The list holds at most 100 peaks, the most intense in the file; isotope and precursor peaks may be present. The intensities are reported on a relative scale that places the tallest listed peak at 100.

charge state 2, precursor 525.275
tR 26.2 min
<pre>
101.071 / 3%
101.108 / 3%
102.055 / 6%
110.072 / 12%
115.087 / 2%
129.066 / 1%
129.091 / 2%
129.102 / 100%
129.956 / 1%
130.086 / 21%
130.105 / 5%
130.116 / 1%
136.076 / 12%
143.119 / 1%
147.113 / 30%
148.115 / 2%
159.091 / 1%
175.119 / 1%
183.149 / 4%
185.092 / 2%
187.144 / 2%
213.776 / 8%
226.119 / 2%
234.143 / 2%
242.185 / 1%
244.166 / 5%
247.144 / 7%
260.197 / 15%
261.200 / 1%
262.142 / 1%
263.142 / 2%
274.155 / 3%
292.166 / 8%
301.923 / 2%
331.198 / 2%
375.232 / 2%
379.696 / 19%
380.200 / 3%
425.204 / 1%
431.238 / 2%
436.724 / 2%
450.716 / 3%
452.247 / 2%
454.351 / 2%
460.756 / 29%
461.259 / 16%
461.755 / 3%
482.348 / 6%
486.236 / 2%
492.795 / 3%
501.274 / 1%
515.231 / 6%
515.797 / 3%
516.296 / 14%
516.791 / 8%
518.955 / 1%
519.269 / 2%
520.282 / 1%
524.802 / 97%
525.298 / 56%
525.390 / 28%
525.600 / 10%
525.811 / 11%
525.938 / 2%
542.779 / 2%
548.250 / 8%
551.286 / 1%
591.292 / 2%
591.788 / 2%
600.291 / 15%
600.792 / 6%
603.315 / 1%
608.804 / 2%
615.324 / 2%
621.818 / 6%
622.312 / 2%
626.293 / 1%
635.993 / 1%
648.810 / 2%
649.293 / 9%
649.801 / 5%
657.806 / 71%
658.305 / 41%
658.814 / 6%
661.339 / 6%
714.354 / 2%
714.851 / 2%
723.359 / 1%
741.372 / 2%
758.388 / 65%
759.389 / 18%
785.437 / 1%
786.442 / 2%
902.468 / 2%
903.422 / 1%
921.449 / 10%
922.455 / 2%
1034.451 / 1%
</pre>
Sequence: KYPICNSPK
Confidence: near certain, 99%
Runners-up: none in contention
PTMs: none
Monoisotopic mass: 1048.5376 Da
Backbone bonds with an ion: 7 of 8
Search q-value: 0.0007
From protein: Receptor-type tyrosine-protein phosphatase zeta (Ptprz1, B9EKR1)
Location: 52-60
Taxon: Mus musculus
Measured neutral mass: 1048.535 Da
Order taken from the database: C5-N6
Identified fragments: 129.102 = y1-H2O, 758.388 = y7, 147.113 = y1, 130.086 = y1-NH3, 379.696 = y7(2+), 759.389 = y7+i, 136.076 = immonium Y, 921.449 = y8, 548.250 = y5, 292.166 = b2, 515.231 = internal PICNS, 661.339 = y6, 130.105 = y1-H2O+i, 244.166 = y2, 380.200 = y7(2+)+i, 101.108 = a1, 274.155 = b2-H2O, 331.198 = y3, 148.115 = y1+i, 922.455 = y8+i

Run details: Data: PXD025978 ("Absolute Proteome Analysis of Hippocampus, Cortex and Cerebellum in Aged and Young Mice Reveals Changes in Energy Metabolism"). The sample was sourced from Mus musculus. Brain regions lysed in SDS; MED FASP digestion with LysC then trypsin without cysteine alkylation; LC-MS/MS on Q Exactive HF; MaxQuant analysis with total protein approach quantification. Sample conditions: strain: C57BL/10J; extract: SDS lysate, MED FASP LysC and trypsin digest. The proteins underwent trypsin digestion. The fragmentation method was HCD, and the measurements were made on Q Exactive HF.